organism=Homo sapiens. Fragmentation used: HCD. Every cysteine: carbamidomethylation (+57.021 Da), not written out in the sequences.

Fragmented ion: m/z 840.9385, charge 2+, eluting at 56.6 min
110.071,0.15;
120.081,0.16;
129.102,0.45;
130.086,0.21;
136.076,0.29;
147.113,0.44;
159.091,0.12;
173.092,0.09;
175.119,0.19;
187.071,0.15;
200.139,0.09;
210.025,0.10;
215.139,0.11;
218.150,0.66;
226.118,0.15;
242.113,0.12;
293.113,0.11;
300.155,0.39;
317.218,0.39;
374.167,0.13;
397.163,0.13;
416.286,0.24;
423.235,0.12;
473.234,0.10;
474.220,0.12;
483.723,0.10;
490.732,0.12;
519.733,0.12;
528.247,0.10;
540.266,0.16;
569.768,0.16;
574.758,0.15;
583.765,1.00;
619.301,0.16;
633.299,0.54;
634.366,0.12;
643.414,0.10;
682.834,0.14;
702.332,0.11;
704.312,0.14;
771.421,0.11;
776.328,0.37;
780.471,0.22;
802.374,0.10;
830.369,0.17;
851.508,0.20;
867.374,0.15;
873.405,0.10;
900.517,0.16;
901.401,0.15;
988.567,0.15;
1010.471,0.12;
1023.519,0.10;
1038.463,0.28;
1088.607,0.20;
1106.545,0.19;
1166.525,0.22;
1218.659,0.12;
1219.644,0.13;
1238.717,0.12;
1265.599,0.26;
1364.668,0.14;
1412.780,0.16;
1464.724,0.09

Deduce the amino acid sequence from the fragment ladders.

For the precursor at m/z 840.9385 in charge state 2+, the neutral mass is 1679.862 Da.

y series read C-terminus first; origin at water plus a proton (19.018):
y1 147.113: +128.095 = K
y2 218.150: +71.037 = A
y3 317.218: +99.068 = V
y4 416.286: +99.068 = V
y6 643.414: +227.128 = possibly A + R, or L/I + N, or Q + V
y7 780.471: +137.057 = H
y8 851.508: +71.037 = A
y9 988.567: +137.059 = H
y11 1218.659: +230.092 = possibly E + T, or M + V
MH+ minus the last y ion: 462.21 = an unassigned stretch

The b ions, taken from the N-terminus, build up from a proton (1.007):
b? 187.071: +186.064 = possibly W, or A + D, or E + G
b? 300.155: +113.084 = L/I
b? 830.369: +530.214 = an unassigned stretch
b? 901.401: +71.032 = A
b? 1038.463: +137.062 = H
b? 1166.525: +128.062 = Q
b? 1265.599: +99.074 = V
b? 1364.668: +99.069 = V
Last b ion to MH+ minus water: 298.19 = an unassigned stretch

The complement of y 1218.659 lies 163.06 from b 300.155: Y

Partial sequence: <186.064>LY<230.092>HAHQVVVAK. I and L are not distinguished.

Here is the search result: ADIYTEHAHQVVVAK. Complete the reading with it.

Gap 186.064 -> AD (186.064)
Gap 230.092 -> TE (230.090)
Total: 1679.863 Da calculated, 1679.862 Da from the precursor.

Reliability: high, 99%
Fragment matches: H immonium at 110.071, y_1-H2O at 129.102, y_1-NH3 at 130.086, Y immonium at 136.076, y_1 at 147.113, b_2 at 187.071, y_2-H2O at 200.139, y_2 at 218.150, b_3 at 300.155, y_3 at 317.218, y_4 at 416.286, int. HAHQ at 474.220, b_9^2 at 519.733, b_10-H2O^2 at 574.758, b_10^2 at 583.765, b_11^2 at 633.299, y_6 at 643.414, b_12^2 at 682.834, y_7 at 780.471, a_7 at 802.374, b_7 at 830.369, y_8 at 851.508, a_8 at 873.405, b_8 at 901.401, y_9 at 988.567, a_9 at 1010.471, b_9 at 1038.463, b_10 at 1166.525, y_11 at 1218.659, b_11 at 1265.599, b_12 at 1364.668